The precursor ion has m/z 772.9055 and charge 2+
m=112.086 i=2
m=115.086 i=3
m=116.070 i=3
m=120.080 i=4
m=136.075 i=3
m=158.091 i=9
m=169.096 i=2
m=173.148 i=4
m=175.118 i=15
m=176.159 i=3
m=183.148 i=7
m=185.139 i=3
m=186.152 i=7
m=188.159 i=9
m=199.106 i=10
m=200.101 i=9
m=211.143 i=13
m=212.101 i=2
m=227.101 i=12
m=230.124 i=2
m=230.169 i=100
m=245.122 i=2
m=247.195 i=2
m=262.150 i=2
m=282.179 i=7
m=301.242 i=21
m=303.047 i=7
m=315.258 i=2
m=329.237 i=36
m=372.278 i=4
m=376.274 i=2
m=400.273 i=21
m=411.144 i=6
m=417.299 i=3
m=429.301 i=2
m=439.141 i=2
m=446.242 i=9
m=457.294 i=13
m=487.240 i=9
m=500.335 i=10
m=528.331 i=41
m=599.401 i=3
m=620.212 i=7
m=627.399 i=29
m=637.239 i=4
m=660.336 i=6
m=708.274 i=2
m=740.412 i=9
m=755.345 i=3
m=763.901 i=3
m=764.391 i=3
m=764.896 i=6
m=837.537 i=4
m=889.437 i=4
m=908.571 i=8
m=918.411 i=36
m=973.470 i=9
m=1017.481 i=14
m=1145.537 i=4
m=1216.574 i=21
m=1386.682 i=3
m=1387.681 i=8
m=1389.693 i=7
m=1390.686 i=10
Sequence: [+229.1629]-VAQVPLAPEC[+45.9877]SR
Certainty: high, 99%
Alternative assignments: n/a
Elemental formula: C63[13C]4H114N17[15N]O19S2 | Theoretical neutral mass: 1543.8054 Da | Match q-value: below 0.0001 | Residues the ladder does not order: P5-L6, P8-E9
Fragment matches:
112.09: R-NH3 immonium
158.09: y1-NH3
169.10: internal AP
175.12: y1
183.15: internal PL-CO
199.11: internal PE-CO
200.10: internal AQ
211.14: internal PL
227.10: internal PE
230.17: intact tag
245.12: y2-NH3
262.15: y2
282.18: internal PLA
301.24: a1
329.24: b1
372.28: a2
400.27: b2
411.14: y3
500.34: a3
528.33: b3
599.40: a4
620.21: y5-NH3
627.40: b4
637.24: y5
708.27: y6
763.90: parent-H2O++
764.39: parent-NH3++
837.54: b6
908.57: b7
918.41: y8
1017.48: y9
1145.54: y10
1216.57: y11

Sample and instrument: Species in the dataset: Mus musculus and Rattus norvegicus. The proteins had been digested by trypsin. The mass spectrometer used for acquisition was Q Exactive HF.